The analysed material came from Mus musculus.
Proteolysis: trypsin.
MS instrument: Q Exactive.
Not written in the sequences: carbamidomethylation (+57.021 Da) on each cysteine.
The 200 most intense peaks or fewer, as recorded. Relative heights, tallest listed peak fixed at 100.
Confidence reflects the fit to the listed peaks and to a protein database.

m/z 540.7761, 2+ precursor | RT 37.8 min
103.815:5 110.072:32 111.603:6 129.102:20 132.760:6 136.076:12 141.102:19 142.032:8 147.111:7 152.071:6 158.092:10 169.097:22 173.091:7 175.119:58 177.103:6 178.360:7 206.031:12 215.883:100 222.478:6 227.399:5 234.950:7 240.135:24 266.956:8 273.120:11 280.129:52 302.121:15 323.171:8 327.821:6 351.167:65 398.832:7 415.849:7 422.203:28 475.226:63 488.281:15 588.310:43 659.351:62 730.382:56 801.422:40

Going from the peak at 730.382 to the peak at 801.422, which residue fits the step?
Gap 71.040: alanine (A), residue mass 71.037.

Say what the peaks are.
  175.119 y(1) +R
  475.226 y(4) +GQD
  588.310 y(5) +L
  659.351 y(6) +A
  730.382 y(7) +A
  801.422 y(8) +A
  280.129 b(3) +[Gln->pyro-Glu]-QAP
  351.167 b(4) +A
  422.203 b(5) +A
  158.092 y(1)-NH3
  273.120 y(2)-NH3
  323.171 a(4)
  141.102 internal AP-CO
  169.097 internal AP
  240.135 internal APA

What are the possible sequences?
#1 [Gln->pyro-Glu]-QAPAAALGQDR, 99%

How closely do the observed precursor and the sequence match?
Error +1.5 ppm vs. calculated m/z 540.7753.

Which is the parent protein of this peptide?
Emerin (Emd, O08579), residues 212 to 222.

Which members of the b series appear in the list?
b3, b4 and b5.

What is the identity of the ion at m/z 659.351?
The annotation at m/z 659.351 is y(6), which stands for the last 6 residues (ALGQDR), charge 1+.